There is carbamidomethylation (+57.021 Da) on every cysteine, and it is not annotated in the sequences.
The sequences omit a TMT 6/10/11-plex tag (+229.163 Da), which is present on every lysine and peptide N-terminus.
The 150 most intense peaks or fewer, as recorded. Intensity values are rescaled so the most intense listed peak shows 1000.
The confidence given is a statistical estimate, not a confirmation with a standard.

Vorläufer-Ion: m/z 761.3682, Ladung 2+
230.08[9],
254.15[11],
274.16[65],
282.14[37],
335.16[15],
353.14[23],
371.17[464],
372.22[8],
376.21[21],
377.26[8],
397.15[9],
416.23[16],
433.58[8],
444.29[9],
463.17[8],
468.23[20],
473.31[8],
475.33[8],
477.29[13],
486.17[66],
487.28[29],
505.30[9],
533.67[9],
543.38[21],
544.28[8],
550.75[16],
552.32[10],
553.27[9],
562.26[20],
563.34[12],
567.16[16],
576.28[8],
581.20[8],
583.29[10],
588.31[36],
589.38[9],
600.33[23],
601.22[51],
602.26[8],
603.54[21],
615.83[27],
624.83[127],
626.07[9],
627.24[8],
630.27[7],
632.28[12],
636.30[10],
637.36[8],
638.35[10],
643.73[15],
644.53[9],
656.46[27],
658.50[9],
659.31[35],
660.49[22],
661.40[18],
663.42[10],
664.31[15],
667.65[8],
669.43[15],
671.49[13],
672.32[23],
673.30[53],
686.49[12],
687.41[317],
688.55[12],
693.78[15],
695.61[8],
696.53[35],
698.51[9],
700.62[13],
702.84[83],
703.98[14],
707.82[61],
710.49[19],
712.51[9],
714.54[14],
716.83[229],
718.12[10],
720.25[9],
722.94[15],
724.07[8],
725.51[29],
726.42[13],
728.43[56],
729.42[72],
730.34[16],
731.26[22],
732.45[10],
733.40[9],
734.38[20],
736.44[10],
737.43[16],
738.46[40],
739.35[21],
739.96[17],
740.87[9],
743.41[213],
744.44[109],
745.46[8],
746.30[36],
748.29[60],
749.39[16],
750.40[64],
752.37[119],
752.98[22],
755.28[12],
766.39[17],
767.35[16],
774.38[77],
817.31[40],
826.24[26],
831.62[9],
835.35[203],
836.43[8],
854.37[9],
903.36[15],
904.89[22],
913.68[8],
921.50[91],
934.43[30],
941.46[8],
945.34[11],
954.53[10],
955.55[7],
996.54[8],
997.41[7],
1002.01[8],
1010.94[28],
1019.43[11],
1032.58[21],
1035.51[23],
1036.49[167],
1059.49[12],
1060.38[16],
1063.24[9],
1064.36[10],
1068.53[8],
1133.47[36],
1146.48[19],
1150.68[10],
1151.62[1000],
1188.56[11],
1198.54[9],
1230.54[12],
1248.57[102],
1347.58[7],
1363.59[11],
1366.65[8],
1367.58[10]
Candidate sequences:
- GEATVSFDDPPSA (99%)
PTMs: only the fixed ones | Error: +1.4 ppm | Explained intensity: 54% | Bonds covered: 8 of 12 | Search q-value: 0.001 | Neutral mass: 1520.722 Da | Specificity: one end was not made by the enzyme
Fragment ions:
274.16,y3
353.14,y4-H2O
371.17,y4
372.22,y4 M+1
468.23,y5-H2O
486.17,y5
487.28,b3
588.31,b4
589.38,b4 M+1
601.22,y6
602.26,y6 M+1
659.31,a5
687.41,b5
688.55,b5 M+1
748.29,y7
749.39,y7 M+1
752.37,precursor-H2O++
774.38,b6
817.31,y8-H2O
835.35,y8
836.43,y8 M+1
921.50,b7
934.43,y9
1035.51,y10
1036.49,b8
1133.47,b9-H2O
1151.62,b9
1248.57,b10

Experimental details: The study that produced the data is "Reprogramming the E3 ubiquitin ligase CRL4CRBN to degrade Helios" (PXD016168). Origin (species): Homo sapiens. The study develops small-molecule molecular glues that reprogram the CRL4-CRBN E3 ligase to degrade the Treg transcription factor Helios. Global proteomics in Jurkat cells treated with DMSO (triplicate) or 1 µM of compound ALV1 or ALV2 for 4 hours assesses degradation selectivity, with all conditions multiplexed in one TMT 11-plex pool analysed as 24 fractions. The protease here was trypsin. These are CID spectra acquired on Orbitrap Fusion Lumos. Fragment tolerance: 0.5 m/z.